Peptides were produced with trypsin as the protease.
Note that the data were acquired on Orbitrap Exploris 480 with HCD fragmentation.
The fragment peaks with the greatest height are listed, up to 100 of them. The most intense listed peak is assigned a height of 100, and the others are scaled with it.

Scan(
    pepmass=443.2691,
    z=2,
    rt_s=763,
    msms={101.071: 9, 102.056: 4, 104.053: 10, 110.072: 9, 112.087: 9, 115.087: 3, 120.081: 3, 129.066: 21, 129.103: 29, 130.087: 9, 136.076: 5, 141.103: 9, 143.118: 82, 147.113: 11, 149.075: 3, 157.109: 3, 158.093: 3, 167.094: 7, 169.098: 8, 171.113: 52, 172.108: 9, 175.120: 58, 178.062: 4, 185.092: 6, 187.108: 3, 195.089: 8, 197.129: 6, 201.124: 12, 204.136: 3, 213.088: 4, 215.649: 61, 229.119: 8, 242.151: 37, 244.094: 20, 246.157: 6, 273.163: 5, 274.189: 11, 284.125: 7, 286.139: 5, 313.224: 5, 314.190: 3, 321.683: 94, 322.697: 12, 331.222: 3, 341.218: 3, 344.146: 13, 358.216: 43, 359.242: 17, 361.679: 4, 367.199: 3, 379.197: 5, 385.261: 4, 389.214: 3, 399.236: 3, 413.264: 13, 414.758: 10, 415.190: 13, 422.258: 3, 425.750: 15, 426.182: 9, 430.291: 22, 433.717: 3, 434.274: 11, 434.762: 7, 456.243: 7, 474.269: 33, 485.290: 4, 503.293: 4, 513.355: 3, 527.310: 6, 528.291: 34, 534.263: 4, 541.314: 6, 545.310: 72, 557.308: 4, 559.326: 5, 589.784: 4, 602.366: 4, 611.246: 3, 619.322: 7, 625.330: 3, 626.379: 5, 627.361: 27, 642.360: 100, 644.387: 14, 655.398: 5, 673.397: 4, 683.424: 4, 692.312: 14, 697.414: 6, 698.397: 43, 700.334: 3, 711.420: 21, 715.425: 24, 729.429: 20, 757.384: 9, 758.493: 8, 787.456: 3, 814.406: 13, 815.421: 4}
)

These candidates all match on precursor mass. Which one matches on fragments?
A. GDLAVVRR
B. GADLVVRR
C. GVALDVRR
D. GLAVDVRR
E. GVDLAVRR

D, which is GLAVDVRR.

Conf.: 99%
Fragment annotation:
112.087: R-NH3 immonium
143.118: a(2)
157.109: y(1)-H2O
158.093: y(1)-NH3
171.113: b(2)
175.120: y(1)
242.151: b(3)
273.163: y(4)++
286.139: internal-AVD
313.224: a(4)
322.697: y(5)++
331.222: y(2)
341.218: b(4)
358.216: y(6)++
413.264: y(3)-NH3
414.758: y(7)++
430.291: y(3)
456.243: b(5)
527.310: y(4)-H2O
528.291: y(4)-NH3
626.379: y(5)-H2O
627.361: y(5)-NH3
644.387: y(5)
683.424: a(7)
697.414: y(6)-H2O
698.397: y(6)-NH3
711.420: b(7)
715.425: y(6)